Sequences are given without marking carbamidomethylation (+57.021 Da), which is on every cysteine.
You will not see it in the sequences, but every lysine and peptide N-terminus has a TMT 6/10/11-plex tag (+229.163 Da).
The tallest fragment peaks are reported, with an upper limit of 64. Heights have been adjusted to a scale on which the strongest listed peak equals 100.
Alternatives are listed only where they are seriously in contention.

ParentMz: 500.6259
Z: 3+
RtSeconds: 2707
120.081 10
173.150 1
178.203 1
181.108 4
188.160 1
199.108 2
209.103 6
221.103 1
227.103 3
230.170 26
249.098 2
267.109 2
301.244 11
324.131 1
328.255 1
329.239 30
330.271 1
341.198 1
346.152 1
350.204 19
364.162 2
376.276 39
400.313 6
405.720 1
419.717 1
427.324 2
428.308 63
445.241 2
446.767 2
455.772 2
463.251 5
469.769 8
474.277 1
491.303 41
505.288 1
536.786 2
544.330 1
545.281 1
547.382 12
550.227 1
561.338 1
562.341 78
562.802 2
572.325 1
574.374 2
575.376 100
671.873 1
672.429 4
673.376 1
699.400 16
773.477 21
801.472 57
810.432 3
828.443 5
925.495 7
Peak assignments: 376.28 [y_1]; 491.30 [y_2]; 562.34 [y_3]; 699.40 [y_4]; 350.20 [y_4++]; 828.44 [y_5]; 925.50 [y_6]; 463.25 [y_6++]; 536.79 [y_7++]; 329.24 [b_1]; 428.31 [b_2]; 575.38 [b_3]; 672.43 [b_4]; 801.47 [b_5]; 469.77 [b_6++]; 505.29 [b_7++]; 562.80 [b_8++]; 474.28 [y_2-NH3]; 544.33 [y_3-H2O]; 341.20 [y_4-H2O++]; 810.43 [y_5-H2O]; 405.72 [y_5-H2O++]; 301.24 [a_1]; 400.31 [a_2]; 547.38 [a_3]; 773.48 [a_5]; 181.11 [internal-HA-CO]; 199.11 [internal-PE-CO]; 209.10 [internal-HA]; 227.10 [internal-PE]; 249.10 [internal-EH-H2O]; 267.11 [internal-EH]; 324.13 [internal-HAD]; 346.15 [internal-PEH-H2O]; 364.16 [internal-PEH]; 550.23 [internal-PEHAD]; 120.08 [immonium F]; 230.17 [whole tag]
Plausible peptides:
* VVFPEHADK: 0.99
Mods: only the fixed ones; Calculated mass: 1498.8550 Da; Error: +0.6 ppm; Share of listed intensity explained: 96%; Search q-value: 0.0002; Protein's organism: Mus musculus; Order not fixed by the main ion series: none

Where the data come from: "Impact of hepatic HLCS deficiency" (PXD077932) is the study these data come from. Organism: Mus musculus. Recorded for this sample: run type: fraction series; material: liver; genotype: Hlcs floxed; time: 24 h fasted; tmt mix: eGFP-injected control and iCre-injected Hlcs liver knockout; fraction: 6. The proteins underwent trypsin digestion. The instrument was Orbitrap Fusion Lumos, and the fragmentation method was HCD.